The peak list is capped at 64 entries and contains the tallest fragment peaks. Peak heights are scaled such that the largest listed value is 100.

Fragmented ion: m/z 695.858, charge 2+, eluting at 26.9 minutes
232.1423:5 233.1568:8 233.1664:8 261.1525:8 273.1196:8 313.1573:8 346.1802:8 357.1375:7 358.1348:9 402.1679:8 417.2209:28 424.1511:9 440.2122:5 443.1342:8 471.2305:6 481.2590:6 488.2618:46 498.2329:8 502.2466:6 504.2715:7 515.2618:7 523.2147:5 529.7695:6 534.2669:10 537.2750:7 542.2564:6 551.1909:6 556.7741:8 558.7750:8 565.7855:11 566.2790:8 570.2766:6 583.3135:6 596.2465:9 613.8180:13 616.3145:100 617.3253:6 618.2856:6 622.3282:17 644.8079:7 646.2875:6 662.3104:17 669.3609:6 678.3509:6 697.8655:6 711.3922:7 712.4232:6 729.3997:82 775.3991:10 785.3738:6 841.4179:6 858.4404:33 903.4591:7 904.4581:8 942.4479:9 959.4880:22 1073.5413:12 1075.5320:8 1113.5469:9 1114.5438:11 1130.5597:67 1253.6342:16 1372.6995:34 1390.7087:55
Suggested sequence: LGM[Oxidation]VAGALSSSPER (highly likely)
PTMs: oxidation on M3 | Intensity explained: 42% | Backbone bonds with an ion: 6 of 13 | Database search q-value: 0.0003 | Protein match: Oxidoreductase (BruAb1_0568, Q57EI5) | Position in protein: 17-30 | Measured neutral mass: 1389.701 Da | Stretches of unproven order: L1-M3, G6-A7, S11-R14
Ions assigned: 417.2209 -> b4; 488.2618 -> b5; 537.2750 -> y11 2+; 616.3145 -> b7; 662.3104 -> y6; 711.3922 -> b8-H2O; 729.3997 -> b8; 775.3991 -> y7; 903.4591 -> b10; 904.4581 -> b10 iso1; 1073.5413 -> y11; 1390.7087 -> p

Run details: Sample: Brucella abortus. Cells lysed with DDM buffer and sonicated; avidin blocking; MpcA-StrepTag affinity purification on MagStrep XT beads; FASP tryptic digestion; LC-MS/MS on a timsTOF Pro. The sample: material: cell lysate; extract: Strep-tag affinity pull-down of MpcA (MagStrep XT beads). Proteins were digested with trypsin. The experiment used timsTOF Pro as its mass spectrometer.